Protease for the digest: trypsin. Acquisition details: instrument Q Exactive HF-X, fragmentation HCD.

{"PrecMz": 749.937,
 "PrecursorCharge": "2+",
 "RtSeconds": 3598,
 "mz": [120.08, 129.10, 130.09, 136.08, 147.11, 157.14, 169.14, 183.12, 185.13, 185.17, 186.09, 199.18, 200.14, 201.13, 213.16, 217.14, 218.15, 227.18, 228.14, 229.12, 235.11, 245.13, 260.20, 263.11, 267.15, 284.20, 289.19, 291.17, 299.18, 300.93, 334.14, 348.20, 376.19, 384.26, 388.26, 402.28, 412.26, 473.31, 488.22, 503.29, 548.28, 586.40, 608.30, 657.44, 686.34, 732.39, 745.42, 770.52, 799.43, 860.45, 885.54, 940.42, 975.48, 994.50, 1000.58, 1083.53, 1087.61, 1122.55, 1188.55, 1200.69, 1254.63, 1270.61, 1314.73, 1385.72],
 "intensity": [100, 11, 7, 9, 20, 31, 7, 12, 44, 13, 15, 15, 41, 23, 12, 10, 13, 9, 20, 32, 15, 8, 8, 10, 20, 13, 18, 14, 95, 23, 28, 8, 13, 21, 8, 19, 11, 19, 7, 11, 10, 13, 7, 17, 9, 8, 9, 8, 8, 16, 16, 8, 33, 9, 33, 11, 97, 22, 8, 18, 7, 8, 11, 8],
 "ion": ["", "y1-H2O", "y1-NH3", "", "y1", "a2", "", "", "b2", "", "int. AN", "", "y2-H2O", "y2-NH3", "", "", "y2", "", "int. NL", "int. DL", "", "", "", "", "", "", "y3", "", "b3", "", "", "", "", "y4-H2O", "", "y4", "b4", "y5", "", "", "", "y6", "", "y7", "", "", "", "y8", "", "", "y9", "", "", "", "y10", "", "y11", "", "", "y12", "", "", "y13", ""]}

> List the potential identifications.
1. IANLSDDLALALAAK (prob. 0.99)

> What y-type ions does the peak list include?
y1, y2, y3, y4, y5, y6, y7, y8, y9, y10, y11, y12 and y13.